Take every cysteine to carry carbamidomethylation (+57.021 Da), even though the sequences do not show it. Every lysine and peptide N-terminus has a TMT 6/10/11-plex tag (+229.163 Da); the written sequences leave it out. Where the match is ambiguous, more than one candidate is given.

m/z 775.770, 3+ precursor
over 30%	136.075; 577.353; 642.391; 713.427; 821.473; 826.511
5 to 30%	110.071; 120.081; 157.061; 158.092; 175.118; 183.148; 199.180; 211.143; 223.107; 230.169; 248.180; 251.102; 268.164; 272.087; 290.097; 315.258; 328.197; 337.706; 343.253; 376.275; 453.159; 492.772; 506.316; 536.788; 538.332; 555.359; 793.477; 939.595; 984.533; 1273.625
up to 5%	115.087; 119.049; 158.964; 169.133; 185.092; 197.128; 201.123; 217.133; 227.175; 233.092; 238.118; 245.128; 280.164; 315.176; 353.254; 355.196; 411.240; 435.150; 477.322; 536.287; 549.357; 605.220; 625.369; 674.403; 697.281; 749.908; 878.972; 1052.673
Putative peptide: LYAPFYSSDILIASPLGLR - 0.99
PTMs: only the fixed ones
Chemical formula: C108[13C]4H174N23[15N]O29
Explained intensity: 81%
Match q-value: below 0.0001
Protein: U3 small nucleolar RNA-associated protein 25 homolog (Utp25, Q8BTT6)
Position in protein: 454-472
Organism: Mus musculus
Precursor neutral mass: 2324.288 Da
Stretches of unproven order: S7-D9, P15-L18
Explained peaks: immonium F (120.08); immonium Y (136.08); y1-NH3 (158.09); y1 (175.12); internal PL-CO (183.15); internal SP (185.09); internal IL-CO (199.18); internal PL (211.14); internal PF-CO (217.13); internal YS-CO (223.11); internal IL (227.18); tag ion (230.17); internal YS-H2O (233.09); internal PF (245.13); internal YS (251.10); internal PLG (268.16); internal SSD-H2O (272.09); internal SSD (290.10); a1 (315.26); y3-NH3 (328.20); b1 (343.25); internal SPLG (355.20); internal YSSD (453.16); b2 (506.32); y5-NH3 (538.33); a3 (549.36); y5 (555.36); b3 (577.35); y6-NH3 (625.37); y6 (642.39); b4 (674.40); internal PFYSSD (697.28); y7 (713.43); a5 (793.48); b5 (821.47); y8 (826.51); y9 (939.60); b6 (984.53); y10 (1052.67); b9 (1273.63)

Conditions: Sample source (organism): Mus musculus. Streptavidin pull-down of p110δ-AviTag or control from lysates; in-gel trypsin digestion; TMT10plex labelling; high-pH reversed-phase fractionation; nLC-MS/MS on Q Exactive Plus with HCD. The sample: material: CD4+ T cell blasts; extract: streptavidin affinity purification; mixed: p110δ-AviTag vs control pull-down, unstimulated vs TCR-stimulated. enzyme=trypsin. The instrument was Q Exactive Plus, and the fragmentation method was HCD.